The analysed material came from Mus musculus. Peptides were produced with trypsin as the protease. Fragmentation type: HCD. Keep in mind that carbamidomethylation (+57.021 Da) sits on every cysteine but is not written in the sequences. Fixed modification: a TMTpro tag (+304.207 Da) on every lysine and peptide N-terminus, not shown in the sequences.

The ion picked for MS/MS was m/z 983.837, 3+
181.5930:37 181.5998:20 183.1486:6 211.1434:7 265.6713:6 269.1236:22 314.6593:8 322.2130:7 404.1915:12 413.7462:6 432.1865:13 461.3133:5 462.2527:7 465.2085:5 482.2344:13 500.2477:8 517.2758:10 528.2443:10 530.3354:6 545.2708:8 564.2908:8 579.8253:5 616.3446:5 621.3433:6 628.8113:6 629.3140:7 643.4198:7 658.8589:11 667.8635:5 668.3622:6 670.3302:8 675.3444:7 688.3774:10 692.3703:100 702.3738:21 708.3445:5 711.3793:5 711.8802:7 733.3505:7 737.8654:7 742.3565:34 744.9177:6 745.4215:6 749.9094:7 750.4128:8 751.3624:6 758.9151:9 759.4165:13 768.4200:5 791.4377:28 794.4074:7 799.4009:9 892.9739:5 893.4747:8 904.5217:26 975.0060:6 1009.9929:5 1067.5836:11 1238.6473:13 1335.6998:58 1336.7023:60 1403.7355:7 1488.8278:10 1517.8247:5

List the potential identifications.
RS[Phospho]LLSGEETGSLPGNYLVPIYSGR
Match confidence: 98%

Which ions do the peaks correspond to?
183.15 -> LP-CO internal, 211.14 -> LP internal, 265.67 -> b2-H3PO4++, 269.12 -> PGN internal, 314.66 -> b2++, 322.21 -> b3-H3PO4++, 432.19 -> PGNY internal, 461.31 -> b1, 462.25 -> b5-H2O++, 465.21 -> y4-NH3, 482.23 -> y4, 530.34 -> b2-H3PO4, 545.27 -> PGNYL internal, 564.29 -> b7++, 579.83 -> b8-H3PO4++, 628.81 -> b8++, 629.31 -> b8++ iso1, 643.42 -> b3-H3PO4, 658.86 -> b10-H3PO4++, 670.33 -> b9-H2O++, 675.34 -> y6-NH3, 692.37 -> y6, 702.37 -> b11-H3PO4++, 742.36 -> b11-H2O++, 751.36 -> b11++, 758.92 -> b12-H3PO4++, 759.42 -> b12-H3PO4++ iso1, 791.44 -> y7, 892.97 -> b15-H3PO4++, 893.47 -> b15-H3PO4++ iso1, 904.52 -> y8, 1067.58 -> y9, 1238.65 -> y11, 1335.70 -> y12, 1336.70 -> y12 iso1, 1403.74 -> b11-H3PO4

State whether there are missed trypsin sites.
1: after R1.

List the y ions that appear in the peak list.
y4, y6, y7, y8, y9, y11 and y12.

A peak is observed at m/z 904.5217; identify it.
The signal at m/z 904.5217 is annotated y8: the last 8 residues (LVPIYSGR), charge 1+.

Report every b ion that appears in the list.
b1, b2, b7, b8 and b11.